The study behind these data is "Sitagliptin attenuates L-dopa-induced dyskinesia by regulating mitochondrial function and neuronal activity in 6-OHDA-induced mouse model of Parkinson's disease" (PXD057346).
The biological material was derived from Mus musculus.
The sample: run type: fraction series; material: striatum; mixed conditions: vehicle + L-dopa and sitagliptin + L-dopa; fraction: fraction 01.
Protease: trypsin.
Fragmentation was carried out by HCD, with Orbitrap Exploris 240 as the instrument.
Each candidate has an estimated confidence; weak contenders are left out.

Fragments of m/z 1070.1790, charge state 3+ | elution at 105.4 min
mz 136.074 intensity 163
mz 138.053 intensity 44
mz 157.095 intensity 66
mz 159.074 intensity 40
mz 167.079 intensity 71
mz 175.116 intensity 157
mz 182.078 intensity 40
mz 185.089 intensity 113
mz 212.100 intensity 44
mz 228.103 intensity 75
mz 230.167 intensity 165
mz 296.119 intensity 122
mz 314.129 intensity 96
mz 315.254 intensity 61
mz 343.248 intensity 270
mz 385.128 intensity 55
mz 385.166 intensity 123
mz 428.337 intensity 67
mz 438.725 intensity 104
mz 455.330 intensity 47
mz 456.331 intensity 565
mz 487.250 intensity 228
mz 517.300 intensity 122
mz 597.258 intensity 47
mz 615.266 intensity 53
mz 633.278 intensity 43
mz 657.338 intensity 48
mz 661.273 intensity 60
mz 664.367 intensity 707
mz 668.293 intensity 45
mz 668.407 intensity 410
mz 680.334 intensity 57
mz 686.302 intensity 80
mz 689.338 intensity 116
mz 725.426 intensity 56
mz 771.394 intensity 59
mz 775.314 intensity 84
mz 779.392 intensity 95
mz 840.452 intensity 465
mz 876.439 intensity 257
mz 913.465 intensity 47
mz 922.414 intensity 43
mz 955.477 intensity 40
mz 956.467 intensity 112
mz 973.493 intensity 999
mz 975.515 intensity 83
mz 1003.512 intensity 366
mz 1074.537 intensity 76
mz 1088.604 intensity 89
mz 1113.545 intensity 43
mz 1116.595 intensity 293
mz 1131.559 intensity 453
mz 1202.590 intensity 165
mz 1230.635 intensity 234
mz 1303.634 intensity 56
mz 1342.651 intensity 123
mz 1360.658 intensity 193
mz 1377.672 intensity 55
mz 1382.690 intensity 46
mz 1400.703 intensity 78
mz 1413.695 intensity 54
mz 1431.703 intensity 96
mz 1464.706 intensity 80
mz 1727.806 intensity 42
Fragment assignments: 175.116 = y1 +R; 517.300 = y5; 664.367 = y6 +F; 779.392 = y7 +D; 876.439 = y8 +P; 438.725 = y8^2; 973.493 = y9 +P; 487.250 = y9^2; 1074.537 = y10 +T; 1131.559 = y11 +G; 1202.590 = y12 +A; 1303.634 = y13 +T; 1360.658 = y14 +G; 1431.703 = y15 +A; 343.248 = b1 +[+229.1629]-L; 456.331 = b2 +L; 668.407 = b4 +PN[+0.9840]; 725.426 = b5 +G; 840.452 = b6 +D; 1003.512 = b7 +Y; 1116.595 = b8 +L; 1230.635 = b9 +N; 1377.672 = b10 +M[+15.9949]; 1464.706 = b11 +S; 955.477 = y9-H2O; 956.467 = y9-NH3; 1113.545 = y11-H2O; 1342.651 = y14-H2O; 1413.695 = y15-H2O; 1727.806 = y18-NH3; 1400.703 = b11-CH4SO; 315.254 = a1; 428.337 = a2; 975.515 = a7; 1088.604 = a8; 157.095 = int. SP-CO; 159.074 = int. GT; 167.079 = int. SP-H2O; 185.089 = int. SP; 296.119 = int. PSE-H2O; 314.129 = int. PSE; 385.128 = int. PN[+0.9840]GD; 385.166 = int. PSEA; 615.266 = int. PPDFSA; 661.273 = int. PN[+0.9840]GDYL; 136.074 = imm. Y; 230.167 = whole tag
Possible identities:
- [+229.1629]-LLPN[+0.9840]GDYLNM[+15.9949]SPSEAGTAGTPPDFSAALR - 0.98
Mods: a TMT 6/10/11-plex tag on the N-terminus, deamidation on N4 and oxidation on M10
Chemical formula: C137[13C]4H219N34[15N]O48S
Explained intensity: 90%
Bond coverage: 22 of 28
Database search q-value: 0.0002
Protein: Insulin receptor substrate 2 (Irs2, P81122)
Position in protein: 752-780